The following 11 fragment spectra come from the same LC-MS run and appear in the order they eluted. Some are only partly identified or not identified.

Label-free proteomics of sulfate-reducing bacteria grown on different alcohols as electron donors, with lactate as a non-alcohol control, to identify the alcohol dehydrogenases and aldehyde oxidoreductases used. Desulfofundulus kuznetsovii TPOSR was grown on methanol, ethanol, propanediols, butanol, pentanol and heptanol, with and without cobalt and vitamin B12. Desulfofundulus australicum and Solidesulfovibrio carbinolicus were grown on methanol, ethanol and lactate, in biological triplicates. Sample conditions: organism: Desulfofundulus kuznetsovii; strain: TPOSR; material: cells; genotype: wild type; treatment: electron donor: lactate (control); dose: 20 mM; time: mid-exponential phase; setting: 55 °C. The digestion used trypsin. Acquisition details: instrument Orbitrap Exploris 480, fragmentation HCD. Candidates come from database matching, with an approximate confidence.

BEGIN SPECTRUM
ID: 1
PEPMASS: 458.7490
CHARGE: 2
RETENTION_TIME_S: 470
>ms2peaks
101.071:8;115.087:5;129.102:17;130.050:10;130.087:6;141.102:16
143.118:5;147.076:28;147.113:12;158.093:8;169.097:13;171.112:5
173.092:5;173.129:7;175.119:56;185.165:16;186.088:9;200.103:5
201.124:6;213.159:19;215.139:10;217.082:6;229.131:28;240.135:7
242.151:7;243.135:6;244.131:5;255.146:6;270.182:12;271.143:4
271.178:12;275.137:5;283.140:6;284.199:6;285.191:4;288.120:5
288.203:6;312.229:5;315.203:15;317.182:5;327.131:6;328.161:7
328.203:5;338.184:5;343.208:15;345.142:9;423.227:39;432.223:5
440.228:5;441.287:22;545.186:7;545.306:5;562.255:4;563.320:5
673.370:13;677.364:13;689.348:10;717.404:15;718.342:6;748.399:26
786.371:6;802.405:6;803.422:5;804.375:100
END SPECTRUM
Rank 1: APANTFPAK
How sure: high, 99%
Peak annotations: 129.10 y1-H2O | 130.09 y1-NH3 | 141.10 a2 | 147.11 y1 | 169.10 b2 | 201.12 y2-NH3 | 240.14 b3 | 283.14 int(PAN) | 315.20 y3 | 423.23 y8^2 | 545.31 y5-H2O | 563.32 y5 | 677.36 y6 | 748.40 y7

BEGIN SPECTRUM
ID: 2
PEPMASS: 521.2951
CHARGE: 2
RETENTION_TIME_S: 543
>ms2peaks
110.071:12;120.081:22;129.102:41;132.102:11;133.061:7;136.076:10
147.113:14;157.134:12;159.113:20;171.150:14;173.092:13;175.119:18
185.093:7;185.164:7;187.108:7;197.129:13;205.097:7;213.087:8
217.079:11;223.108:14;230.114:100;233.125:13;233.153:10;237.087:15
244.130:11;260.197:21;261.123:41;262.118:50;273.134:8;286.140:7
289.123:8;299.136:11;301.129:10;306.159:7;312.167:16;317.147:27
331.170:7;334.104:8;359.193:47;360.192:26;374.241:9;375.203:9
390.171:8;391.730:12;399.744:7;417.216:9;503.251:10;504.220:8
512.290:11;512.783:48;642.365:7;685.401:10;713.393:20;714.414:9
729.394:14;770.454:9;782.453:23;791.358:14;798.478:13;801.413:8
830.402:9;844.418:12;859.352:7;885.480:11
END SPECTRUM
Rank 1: RDLGSIAPGR
How sure: medium, 80%
Peak annotations: 175.12 y1 | 312.17 y3-NH3 | 512.29 precursor-H2O^2 | 512.78 precursor-NH3^2 | 642.37 b6 | 685.40 a7 | 713.39 b7 | 770.45 y8 | 885.48 y9

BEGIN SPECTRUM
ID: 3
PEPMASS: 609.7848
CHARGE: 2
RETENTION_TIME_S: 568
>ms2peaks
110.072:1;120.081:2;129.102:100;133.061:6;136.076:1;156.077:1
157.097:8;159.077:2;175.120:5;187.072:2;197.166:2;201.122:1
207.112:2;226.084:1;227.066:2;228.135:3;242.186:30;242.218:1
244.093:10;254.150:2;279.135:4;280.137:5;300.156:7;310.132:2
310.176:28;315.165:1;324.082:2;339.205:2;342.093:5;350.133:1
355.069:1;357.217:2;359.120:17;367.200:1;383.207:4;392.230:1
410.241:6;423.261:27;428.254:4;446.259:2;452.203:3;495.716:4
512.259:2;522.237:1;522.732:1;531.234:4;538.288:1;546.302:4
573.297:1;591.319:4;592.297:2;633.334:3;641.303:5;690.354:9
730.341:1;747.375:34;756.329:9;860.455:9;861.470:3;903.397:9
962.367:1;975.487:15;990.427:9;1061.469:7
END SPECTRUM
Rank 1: GVASFDEEAHR picked at isotope +1
How sure: high, 99%
Peak annotations: 110.07 imm. H | 120.08 imm. F | 129.10 a2 | 157.10 b2 | 175.12 y1 | 228.14 b3 | 315.17 b4 | 350.13 int(SFD) | 452.20 y7^2 | 495.72 y8^2 | 512.26 y4 | 522.24 y9-H2O^2 | 531.23 y9^2 | 641.30 y5 | 756.33 y6 | 903.40 y7 | 990.43 y8 | 1061.47 y9

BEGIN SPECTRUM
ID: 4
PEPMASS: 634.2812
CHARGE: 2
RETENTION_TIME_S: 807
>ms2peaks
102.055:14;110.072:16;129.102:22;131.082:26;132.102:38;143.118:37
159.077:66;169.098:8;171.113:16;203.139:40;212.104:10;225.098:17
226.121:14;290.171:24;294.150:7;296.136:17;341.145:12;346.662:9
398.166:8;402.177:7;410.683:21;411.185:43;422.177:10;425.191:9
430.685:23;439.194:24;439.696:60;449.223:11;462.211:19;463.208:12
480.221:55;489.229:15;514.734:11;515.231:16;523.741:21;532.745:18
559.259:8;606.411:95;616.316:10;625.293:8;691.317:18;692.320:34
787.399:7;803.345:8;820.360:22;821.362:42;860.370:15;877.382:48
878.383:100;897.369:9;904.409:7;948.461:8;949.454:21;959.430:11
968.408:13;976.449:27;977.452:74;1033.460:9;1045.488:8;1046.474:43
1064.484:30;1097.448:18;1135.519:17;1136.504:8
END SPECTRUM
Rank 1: AVEADDELMM[Oxidation]K
How sure: medium, 70%
Not ruled out: AVEADDELM[Oxidation]MK [very low, 5%]
Too few site-determining ions to place the modification firmly.
Peak annotations for the first candidate: 102.06 imm. E | 129.10 y1-H2O | 143.12 a2 | 171.11 b2 | 294.15 y2 | 425.19 y3 | 897.37 y7 | 904.41 y8-CH4SO | 968.41 y8 | 1033.46 y9-CH4SO | 1097.45 y9

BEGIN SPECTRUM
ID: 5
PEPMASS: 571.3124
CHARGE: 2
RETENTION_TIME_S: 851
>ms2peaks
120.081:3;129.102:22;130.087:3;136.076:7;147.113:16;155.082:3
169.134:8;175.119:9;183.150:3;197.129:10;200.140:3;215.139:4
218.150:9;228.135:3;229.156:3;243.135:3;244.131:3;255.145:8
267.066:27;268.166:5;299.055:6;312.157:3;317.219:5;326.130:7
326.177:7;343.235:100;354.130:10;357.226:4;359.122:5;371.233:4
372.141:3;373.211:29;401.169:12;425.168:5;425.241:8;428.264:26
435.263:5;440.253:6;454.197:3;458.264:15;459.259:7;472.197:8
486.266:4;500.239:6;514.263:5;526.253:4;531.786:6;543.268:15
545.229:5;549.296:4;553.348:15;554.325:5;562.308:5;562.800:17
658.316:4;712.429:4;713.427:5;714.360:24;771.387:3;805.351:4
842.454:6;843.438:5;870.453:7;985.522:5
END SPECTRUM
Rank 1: RLTMPDGVPR
How sure: high, 99%
Peak annotations: 175.12 y1 | 255.15 y2-NH3 | 312.16 y6-NH3^2 | 428.26 y4 | 526.25 y5-NH3 | 562.31 precursor-H2O^2 | 562.80 precursor-NH3^2 | 714.36 b6 | 771.39 b7 | 842.45 a8 | 870.45 b8 | 985.52 y9

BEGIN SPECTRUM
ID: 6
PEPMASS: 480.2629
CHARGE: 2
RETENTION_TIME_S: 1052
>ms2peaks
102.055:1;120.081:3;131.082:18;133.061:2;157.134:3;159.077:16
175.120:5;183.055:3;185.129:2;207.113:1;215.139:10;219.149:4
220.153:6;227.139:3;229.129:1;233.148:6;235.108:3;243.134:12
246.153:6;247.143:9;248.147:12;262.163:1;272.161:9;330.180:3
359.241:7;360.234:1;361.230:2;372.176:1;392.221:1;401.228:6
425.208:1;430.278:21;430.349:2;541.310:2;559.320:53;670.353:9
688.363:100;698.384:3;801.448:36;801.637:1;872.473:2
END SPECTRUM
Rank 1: SAIEEALAR
How sure: high, 99%
Peak annotations: 102.06 imm. E | 131.08 a2 | 157.13 int(AI-CO) | 159.08 b2 | 175.12 y1 | 185.13 int(AI) | 215.14 int(IE-CO) | 229.13 y2-NH3 | 243.13 int(IE) | 272.16 b3 | 359.24 y3 | 372.18 int(IEE) | 392.22 y7-H2O^2 | 401.23 y7^2 | 430.28 y4 | 541.31 y5-H2O | 559.32 y5 | 670.35 y6-H2O | 688.36 y6 | 801.45 y7

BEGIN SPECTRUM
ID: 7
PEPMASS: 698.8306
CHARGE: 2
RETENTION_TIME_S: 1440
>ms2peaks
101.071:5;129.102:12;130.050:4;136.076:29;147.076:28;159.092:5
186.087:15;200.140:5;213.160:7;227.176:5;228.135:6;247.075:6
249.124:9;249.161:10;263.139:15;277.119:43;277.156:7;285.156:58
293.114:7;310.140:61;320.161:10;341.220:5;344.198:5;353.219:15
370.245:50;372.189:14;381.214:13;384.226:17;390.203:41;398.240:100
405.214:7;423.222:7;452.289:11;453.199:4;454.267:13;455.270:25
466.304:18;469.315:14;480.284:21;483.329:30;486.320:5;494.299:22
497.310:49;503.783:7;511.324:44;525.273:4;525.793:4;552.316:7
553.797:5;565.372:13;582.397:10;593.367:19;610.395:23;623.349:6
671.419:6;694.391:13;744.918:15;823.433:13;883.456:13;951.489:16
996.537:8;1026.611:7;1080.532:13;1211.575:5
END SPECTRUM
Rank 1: ANMEQEAAYLTR
How sure: fairly high, 90%
Peak annotations: 101.07 imm. Q | 136.08 imm. Y | 186.09 b2 | 552.32 y4 | 623.35 y5 | 694.39 y6 | 823.43 y7 | 951.49 y8 | 1080.53 y9 | 1211.58 y10

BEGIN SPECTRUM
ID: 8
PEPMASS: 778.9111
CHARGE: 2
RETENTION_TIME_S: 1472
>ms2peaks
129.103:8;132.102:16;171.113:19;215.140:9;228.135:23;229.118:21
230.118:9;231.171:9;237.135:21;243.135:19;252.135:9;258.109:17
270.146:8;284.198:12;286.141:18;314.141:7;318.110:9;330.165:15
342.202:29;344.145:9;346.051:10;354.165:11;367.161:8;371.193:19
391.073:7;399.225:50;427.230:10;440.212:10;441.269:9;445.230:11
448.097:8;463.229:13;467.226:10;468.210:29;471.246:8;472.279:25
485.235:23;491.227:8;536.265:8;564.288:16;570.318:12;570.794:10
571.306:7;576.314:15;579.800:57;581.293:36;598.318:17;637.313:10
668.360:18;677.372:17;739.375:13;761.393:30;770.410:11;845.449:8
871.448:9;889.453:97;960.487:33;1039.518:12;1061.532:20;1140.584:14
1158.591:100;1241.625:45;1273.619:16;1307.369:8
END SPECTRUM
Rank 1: LGLDPTAPDIHLGHT
How sure: high, 99%
Peak annotations: 171.11 b2 | 229.12 int(LD) | 252.14 int(PTA-H2O) | 270.15 int(PTA) | 284.20 b3 | 286.14 int(GLD) | 399.23 b4 | 427.23 y4 | 445.23 y8^2 | 463.23 int(PDIH) | 564.29 y5 | 570.79 y11-H2O^2 | 576.31 int(PDIHL) | 579.80 y11^2 | 637.31 y12^2 | 668.36 b7 | 677.37 y6 | 871.45 y8-H2O | 889.45 y8 | 960.49 y9 | 1061.53 y10 | 1140.58 y11-H2O | 1158.59 y11 | 1273.62 y12

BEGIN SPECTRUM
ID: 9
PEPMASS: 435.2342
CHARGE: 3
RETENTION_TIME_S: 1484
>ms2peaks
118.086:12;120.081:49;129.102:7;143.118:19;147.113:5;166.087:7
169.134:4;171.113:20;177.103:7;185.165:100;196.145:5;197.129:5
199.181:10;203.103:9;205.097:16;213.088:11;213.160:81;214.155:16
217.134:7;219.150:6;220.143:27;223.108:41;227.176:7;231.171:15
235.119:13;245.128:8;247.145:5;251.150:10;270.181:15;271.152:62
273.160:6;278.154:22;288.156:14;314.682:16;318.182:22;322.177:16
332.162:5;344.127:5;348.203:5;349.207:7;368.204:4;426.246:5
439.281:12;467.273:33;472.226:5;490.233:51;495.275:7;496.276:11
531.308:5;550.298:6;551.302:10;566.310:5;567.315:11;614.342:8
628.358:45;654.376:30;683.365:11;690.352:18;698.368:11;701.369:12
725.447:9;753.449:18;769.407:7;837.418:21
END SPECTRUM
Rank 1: RNPVFSLPDMK
How sure: high, 99%
Peak annotations: 120.08 imm. F | 129.10 y1-H2O | 147.11 y1 | 271.15 b2 | 278.15 y2 | 344.13 int(PDM) | 368.20 b3 | 439.28 a4 | 467.27 b4 | 472.23 y4-H2O | 490.23 y4 | 614.34 b5 | 683.37 b6-H2O | 690.35 y6 | 701.37 b6 | 837.42 y7

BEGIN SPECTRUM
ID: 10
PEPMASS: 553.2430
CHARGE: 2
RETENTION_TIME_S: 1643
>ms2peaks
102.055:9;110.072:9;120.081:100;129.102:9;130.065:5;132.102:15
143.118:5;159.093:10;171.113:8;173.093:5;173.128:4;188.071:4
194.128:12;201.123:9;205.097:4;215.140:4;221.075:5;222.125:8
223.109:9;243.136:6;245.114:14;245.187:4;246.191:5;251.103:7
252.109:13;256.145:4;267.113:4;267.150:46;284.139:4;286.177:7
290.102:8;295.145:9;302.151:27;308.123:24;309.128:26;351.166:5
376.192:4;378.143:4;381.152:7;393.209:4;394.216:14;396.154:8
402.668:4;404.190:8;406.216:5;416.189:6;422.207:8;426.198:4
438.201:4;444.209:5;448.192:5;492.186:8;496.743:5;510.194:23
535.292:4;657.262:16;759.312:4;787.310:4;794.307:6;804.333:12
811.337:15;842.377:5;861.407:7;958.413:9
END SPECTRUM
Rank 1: FFEEHNPW
How sure: high, 98%
Peak annotations: 102.06 imm. E | 110.07 imm. H | 120.08 imm. F | 159.09 imm. W | 205.10 y1 | 267.15 a2 | 284.14 y2-H2O | 295.15 b2 | 302.15 y2 | 378.14 int(EEH-H2O) | 381.15 int(EHN) | 396.15 int(EEH) | 402.67 b6^2 | 416.19 y3 | 510.19 int(EEHN) | 787.31 b6-NH3 | 794.31 y6-NH3 | 804.33 b6 | 811.34 y6 | 958.41 y7

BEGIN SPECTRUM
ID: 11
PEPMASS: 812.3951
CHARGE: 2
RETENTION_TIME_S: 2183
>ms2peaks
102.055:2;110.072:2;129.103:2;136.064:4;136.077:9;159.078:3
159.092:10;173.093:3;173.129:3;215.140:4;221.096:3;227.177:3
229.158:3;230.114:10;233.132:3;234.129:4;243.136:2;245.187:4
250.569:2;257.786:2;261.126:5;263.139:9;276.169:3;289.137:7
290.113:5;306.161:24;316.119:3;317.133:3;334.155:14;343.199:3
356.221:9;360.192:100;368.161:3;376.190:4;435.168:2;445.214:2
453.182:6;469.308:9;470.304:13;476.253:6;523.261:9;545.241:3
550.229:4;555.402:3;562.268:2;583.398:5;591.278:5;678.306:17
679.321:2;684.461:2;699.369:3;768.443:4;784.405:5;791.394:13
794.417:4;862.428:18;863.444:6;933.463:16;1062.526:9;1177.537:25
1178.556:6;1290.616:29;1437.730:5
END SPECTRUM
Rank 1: WFLDEAALSDAETR
How sure: fairly high, 90%
Peak annotations: 102.06 imm. E | 159.09 imm. W | 276.17 y2 | 306.16 a2 | 334.16 b2 | 343.20 int(AALS) | 376.19 int(FLD) | 476.25 y4 | 562.27 b4 | 591.28 y5 | 678.31 y6 | 791.39 y7 | 862.43 y8 | 933.46 y9 | 1062.53 y10 | 1177.54 y11 | 1290.62 y12